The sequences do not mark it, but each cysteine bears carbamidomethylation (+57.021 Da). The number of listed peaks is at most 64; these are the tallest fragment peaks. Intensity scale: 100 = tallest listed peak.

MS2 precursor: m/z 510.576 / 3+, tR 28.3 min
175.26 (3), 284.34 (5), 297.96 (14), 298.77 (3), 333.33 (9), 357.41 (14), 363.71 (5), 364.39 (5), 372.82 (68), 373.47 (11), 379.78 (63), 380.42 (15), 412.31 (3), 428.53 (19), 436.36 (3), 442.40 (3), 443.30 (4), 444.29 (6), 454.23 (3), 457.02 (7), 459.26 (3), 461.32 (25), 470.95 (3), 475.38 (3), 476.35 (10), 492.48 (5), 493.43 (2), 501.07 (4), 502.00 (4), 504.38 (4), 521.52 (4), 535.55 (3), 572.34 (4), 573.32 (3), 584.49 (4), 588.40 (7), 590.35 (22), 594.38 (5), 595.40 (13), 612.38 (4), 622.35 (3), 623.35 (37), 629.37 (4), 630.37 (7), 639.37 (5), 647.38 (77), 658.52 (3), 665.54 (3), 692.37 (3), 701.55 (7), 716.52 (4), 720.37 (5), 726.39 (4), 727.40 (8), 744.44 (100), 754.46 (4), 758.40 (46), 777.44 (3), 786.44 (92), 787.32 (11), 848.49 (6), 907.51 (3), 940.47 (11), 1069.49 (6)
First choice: GFRDFYPGEQSAR
P(correct): 99%
Modified residues: none; Elemental formula: C68H96N20O21; Explained intensity: 62%; Bonds covered: 8 of 12; Precursor neutral mass: 1528.706 Da; Order not shown by the fragments: G1-D4, S11-A12
Assigned peaks: y1+ at 175.26, y3+ at 333.33, y7++ at 372.82, b7++ at 442.40, y4-H2O+ at 443.30, y4-NH3+ at 444.29, y8++ at 454.23, b4-NH3+ at 459.26, y4+ at 461.32, b8++ at 470.95, b4+ at 476.35, y5-H2O+ at 572.34, y5+ at 590.35, a5+ at 595.40, b5+ at 623.35, y6-H2O+ at 629.37, y6-NH3+ at 630.37, y6+ at 647.38, y7-H2O+ at 726.39, y7+ at 744.44, b6+ at 786.44, b6+ M+1 at 787.32, y8+ at 907.51, b8+ at 940.47, b9+ at 1069.49

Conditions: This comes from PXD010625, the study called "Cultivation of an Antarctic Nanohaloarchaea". Recorded for this sample: run type: fraction series; organism: Candidatus Nanohaloarchaeum antarcticus with Halorubrum lacusprofundi (enrichment co-culture); material: cells (whole cell protein extract); extract: SDS-PAGE gel slice, in-gel trypsin digest; fraction: gel slice 52-95 kDa. Enzymatic digestion was performed using trypsin. Run on Orbitrap Fusion Lumos. MS2 resolution: low (0.5 m/z tolerance).